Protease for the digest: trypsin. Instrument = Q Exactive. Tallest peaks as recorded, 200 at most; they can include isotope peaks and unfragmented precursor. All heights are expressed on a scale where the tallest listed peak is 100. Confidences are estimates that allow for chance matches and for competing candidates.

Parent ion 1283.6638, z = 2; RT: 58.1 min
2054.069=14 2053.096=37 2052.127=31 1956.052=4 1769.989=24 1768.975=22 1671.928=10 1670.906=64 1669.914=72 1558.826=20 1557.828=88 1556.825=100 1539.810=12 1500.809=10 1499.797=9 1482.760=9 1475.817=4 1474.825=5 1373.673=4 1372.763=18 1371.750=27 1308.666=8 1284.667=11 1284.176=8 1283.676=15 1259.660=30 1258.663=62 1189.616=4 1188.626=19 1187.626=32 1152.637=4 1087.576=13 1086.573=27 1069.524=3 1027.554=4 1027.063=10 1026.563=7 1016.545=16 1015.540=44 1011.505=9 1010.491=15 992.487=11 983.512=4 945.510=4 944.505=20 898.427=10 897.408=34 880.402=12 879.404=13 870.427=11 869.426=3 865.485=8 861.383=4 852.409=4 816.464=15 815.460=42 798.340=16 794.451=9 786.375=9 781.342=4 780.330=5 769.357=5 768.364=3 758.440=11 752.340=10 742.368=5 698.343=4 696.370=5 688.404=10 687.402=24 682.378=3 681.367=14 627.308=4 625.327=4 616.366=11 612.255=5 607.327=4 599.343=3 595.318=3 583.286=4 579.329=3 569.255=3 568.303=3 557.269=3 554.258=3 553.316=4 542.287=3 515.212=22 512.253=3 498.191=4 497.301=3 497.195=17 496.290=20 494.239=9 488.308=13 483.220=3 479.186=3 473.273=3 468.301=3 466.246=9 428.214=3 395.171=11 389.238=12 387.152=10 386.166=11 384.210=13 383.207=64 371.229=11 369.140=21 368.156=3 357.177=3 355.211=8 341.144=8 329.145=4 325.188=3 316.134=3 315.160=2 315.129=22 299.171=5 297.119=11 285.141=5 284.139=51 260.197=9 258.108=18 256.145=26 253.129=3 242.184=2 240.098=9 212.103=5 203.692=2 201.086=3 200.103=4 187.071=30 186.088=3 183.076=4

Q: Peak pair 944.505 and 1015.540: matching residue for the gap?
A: Gap: 71.035 | Match: alanine (A) | Residue mass: 71.037

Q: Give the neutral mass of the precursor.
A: 2565.313 Da, calculated as (m/z − 1.00728) × 2.

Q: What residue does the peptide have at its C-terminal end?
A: K (lysine).

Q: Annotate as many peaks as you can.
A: y16 1556.825, y16 M+1 1557.828, y17 1669.914, int. PWV 383.207, y17 M+1 1670.906, y13 1258.663, int. PW 284.139, y10 1015.540, y8 815.460, b8 897.408, y12 1187.626, y20 2052.127, y13 M+1 1259.660, int. GE 187.071, y14 1371.750, y11 1086.573, int. PW-CO 256.145, y6 687.402, y18 M+1 1769.989, int. GEQ 315.129, y18 1768.975, b5 515.212, b4-H2O 369.140, y9 944.505, y16 M+2 1558.826, int. PWVI 496.290, y12 M+1 1188.626, b3 258.108, y14 M+1 1372.763, b5-H2O 497.195, b7 798.340, y10 M+1 1016.545, y8 M+1 816.464, b9 1010.491, int. PWVIGQ 681.367, y11 M+1 1087.576, int. PWV M+1 384.210, b8-H2O 879.404, y4 488.308, y3 389.238, y16-NH3 1539.810, b8-H2O M+1 880.402, int. AGEQ 386.166, y7 758.440, y5 616.366, int. GEQ-H2O 297.119, y3-H2O 371.229, b9-H2O 992.487, y15 M+1 1500.809, b4 387.152, y20++ M+1 1027.063, y6 M+1 688.404, y2 260.197, y15-NH3 1482.760, y15 1499.797, b3-H2O 240.098, b12 1308.666, y20++ 1026.563, b7-H2O 780.330, int. IGQ 299.171, int. PW M+1 285.141, b6 612.255, int. AQ 200.103, y9 M+1 945.510, int. AAEG 329.145, b2-H2O 183.076, int. PWVIG 553.316, int. GEQ M+1 316.134, int. GQ 186.088, b2 201.086, y5-NH3 599.343, int. QVE 357.177, int. AQVE 428.214

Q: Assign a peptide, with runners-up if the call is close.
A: EAGEQPWVIGQIATAAEGAAQVELK - 99%